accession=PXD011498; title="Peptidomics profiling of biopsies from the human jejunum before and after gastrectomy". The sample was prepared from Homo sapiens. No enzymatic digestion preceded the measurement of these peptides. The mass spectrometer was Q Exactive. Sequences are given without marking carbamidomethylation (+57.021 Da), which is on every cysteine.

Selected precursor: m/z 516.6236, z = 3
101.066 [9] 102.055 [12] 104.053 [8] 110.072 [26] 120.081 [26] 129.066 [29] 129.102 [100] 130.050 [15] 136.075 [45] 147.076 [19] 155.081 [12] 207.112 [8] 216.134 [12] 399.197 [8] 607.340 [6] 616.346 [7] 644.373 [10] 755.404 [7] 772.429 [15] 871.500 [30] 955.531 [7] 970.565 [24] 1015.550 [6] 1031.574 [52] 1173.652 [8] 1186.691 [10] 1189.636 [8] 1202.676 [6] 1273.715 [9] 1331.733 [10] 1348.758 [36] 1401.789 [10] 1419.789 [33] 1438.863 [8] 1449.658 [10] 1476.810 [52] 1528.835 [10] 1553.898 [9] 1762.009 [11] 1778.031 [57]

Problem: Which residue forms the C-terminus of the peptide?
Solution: Glutamine (Q).

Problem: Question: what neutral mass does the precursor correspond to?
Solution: In daltons, 1546.849, from (m/z − 1.00728) × 3.

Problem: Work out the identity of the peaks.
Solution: 147.08 = y1 +Q | 644.37 = y5 | 772.43 = y6 +Q | 871.50 = y7 +V | 970.57 = y8 +V | 1348.76 = y11 +YSK | 1419.79 = y12 +A | 1476.81 = y13 +G | 129.07 = b2 +AG | 1189.64 = b11 | 1401.79 = b13 +LV | 130.05 = y1-NH3 | 755.40 = y6-NH3 | 1331.73 = y11-NH3 | 216.13 = internal SK | 102.06 = immonium E | 136.08 = immonium Y

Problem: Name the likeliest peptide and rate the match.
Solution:
  AGAYSKVVQERLVQ [near certain]

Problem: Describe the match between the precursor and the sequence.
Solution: The theoretical m/z is 516.6229, which gives an error of +1.4 ppm.

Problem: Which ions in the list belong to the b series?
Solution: b2, b11 and b13.

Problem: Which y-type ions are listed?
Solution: y1, y5, y6, y7, y8, y11, y12 and y13.

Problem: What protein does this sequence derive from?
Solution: Palmitoyl-protein thioesterase 1 (PPT1, P50897), residues 169 to 182.